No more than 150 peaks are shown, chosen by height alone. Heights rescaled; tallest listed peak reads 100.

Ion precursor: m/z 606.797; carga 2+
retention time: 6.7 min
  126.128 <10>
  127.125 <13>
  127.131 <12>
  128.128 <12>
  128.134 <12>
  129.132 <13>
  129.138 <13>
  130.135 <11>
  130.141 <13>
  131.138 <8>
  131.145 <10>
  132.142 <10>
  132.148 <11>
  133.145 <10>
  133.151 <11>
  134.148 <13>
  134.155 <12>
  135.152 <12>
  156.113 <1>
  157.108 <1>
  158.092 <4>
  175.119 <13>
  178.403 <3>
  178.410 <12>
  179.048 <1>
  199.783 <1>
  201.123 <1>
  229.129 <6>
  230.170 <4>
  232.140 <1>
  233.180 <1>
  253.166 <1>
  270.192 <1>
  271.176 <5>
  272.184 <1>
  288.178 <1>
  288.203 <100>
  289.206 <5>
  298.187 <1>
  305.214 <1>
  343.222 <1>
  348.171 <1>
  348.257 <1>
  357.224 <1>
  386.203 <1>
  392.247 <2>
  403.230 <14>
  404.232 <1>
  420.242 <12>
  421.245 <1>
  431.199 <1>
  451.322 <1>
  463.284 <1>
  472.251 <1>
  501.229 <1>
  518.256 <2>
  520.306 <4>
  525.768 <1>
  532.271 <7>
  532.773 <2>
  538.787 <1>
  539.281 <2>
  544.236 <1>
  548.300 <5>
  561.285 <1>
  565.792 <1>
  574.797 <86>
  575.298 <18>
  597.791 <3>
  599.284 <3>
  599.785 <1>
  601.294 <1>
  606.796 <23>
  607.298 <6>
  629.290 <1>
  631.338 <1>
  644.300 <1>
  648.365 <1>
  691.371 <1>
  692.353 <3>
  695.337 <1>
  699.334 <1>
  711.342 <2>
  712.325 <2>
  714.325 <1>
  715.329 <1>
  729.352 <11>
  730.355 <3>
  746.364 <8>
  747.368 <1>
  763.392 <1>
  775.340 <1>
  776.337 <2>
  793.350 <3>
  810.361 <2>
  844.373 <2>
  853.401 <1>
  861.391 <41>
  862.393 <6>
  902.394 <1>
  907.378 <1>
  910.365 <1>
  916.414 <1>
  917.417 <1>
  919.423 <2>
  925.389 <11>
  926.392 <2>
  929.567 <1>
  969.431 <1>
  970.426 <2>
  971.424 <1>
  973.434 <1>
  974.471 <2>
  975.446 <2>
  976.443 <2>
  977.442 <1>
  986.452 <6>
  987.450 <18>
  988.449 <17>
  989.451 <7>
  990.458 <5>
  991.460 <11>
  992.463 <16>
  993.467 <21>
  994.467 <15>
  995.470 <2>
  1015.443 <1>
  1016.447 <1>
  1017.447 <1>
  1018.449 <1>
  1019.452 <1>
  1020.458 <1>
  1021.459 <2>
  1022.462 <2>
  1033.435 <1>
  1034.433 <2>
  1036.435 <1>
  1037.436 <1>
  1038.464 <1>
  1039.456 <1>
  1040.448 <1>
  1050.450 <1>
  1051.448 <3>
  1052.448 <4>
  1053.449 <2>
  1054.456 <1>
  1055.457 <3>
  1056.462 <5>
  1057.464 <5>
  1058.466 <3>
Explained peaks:
175.12: y1 +R
288.20: y2 +L
403.23: y3 +D
518.26: y4 +D
793.35: y6 +QM[Oxidation]
420.24: b1 +[TMTpro]-D
548.30: b2 +Q
695.34: b3 +M[Oxidation]
810.36: b4 +D
925.39: b5 +D
1038.46: b6 +L
157.11: y1-H2O
158.09: y1-NH3
270.19: y2-H2O
271.18: y2-NH3
386.20: y3-NH3
501.23: y4-NH3
601.29: y5-CH4SO
729.35: y6-CH4SO
775.34: y6-H2O
631.34: b3-CH4SO
746.36: b4-CH4SO
861.39: b5-CH4SO
907.38: b5-H2O
974.47: b6-CH4SO
392.25: a1
520.31: a2
574.80: prec-CH4SO(2+)
597.79: prec-H2O(2+)
606.80: prec(2+)
305.21: whole tag
126.13: reporter
127.13: reporter
127.13: reporter
128.13: reporter
128.13: reporter
129.13: reporter
129.14: reporter
130.14: reporter
130.14: reporter
131.14: reporter
131.15: reporter
132.14: reporter
132.15: reporter
133.15: reporter
133.15: reporter
134.15: reporter
134.16: reporter
135.15: reporter
289.21: y2 isotope
404.23: y3 isotope
421.25: b1 isotope
575.30: prec-CH4SO(2+) isotope
607.30: prec(2+) isotope
730.36: y6-CH4SO isotope
747.37: b4-CH4SO isotope
862.39: b5-CH4SO isotope
926.39: b5 isotope
Candidate: [TMTpro]-DQM[Oxidation]DDLR (prob. 99%)
Mods: a TMTpro tag on the N-terminus and oxidation on M3; Formula: C42[13C]7H82N12[15N]2O19S; Monoisotopic mass: 1211.5777 Da; Observed mass: 1211.579 Da

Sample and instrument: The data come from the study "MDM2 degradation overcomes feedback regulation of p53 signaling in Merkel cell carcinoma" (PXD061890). This sample is of Homo sapiens origin. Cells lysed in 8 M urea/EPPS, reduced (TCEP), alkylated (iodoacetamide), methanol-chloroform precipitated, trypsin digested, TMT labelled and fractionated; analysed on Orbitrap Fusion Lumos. The protease used was trypsin. The measurements used Orbitrap Fusion Lumos as the mass spectrometer and HCD for fragmentation.